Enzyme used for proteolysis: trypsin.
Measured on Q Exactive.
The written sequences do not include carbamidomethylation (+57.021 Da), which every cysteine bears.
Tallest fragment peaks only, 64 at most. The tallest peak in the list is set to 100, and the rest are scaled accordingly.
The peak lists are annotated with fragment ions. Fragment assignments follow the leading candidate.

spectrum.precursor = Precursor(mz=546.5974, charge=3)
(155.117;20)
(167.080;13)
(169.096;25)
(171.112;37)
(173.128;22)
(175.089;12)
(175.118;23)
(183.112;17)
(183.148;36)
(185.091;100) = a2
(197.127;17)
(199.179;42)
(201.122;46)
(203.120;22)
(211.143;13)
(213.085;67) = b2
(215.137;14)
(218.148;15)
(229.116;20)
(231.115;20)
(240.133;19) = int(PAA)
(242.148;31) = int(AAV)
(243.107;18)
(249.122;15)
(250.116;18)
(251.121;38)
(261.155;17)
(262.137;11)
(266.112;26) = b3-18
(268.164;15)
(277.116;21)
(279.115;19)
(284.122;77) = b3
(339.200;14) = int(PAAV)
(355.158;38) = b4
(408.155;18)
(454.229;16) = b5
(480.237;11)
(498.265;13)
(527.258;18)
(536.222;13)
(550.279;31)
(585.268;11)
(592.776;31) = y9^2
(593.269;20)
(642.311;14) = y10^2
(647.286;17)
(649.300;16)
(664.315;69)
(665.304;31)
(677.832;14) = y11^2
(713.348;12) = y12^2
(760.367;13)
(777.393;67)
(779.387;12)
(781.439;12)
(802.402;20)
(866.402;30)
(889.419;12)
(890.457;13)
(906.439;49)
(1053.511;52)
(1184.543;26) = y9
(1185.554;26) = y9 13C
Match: DPAAVM(+15.99)FEINACRK, probability 90%
Chemical formula: C69H112N20O22S2
Precursor mass error: +0.1 ppm
Bond coverage: 4 of 13
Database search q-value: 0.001